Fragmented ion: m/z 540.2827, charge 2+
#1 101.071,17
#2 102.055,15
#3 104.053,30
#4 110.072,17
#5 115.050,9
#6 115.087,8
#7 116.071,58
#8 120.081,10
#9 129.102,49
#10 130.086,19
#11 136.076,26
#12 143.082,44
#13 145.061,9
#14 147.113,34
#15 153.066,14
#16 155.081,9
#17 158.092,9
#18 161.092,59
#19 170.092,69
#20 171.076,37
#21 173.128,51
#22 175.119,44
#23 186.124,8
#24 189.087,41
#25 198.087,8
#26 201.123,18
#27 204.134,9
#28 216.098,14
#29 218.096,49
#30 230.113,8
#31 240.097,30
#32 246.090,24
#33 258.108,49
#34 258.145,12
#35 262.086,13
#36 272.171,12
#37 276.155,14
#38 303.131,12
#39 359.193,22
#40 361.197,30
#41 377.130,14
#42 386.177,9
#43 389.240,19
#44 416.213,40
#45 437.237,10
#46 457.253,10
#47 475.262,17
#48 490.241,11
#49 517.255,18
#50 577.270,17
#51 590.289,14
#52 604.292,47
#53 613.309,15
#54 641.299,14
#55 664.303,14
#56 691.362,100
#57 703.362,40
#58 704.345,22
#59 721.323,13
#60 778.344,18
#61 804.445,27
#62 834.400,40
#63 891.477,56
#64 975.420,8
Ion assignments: 691.36 y6; 161.09 a2; 891.48 y8; 258.11 b3-H2O; 129.10 y1-H2O; 189.09 b2; 416.21 internal ISSQ; 171.08 b2-H2O; 147.11 y1; 804.45 y7; 130.09 y1-NH3; 389.24 y3; 101.07 immonium Q; 102.06 immonium E; 276.16 y2; 258.15 y2-H2O; 303.13 internal SSQ; 437.24 y8-H2O^2
Call: STSISSQLEK (confidence 99%)
Mods: none
Calculated mass: 1078.5506 Da
Backbone bonds with an ion: 6 of 9
Protein match: Uncharacterized protein, isoform C (Dmel\CG11883, A8DY95)

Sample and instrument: The sample under study is from Drosophila melanogaster. Proteins were digested with trypsin. These are HCD spectra acquired on Q Exactive.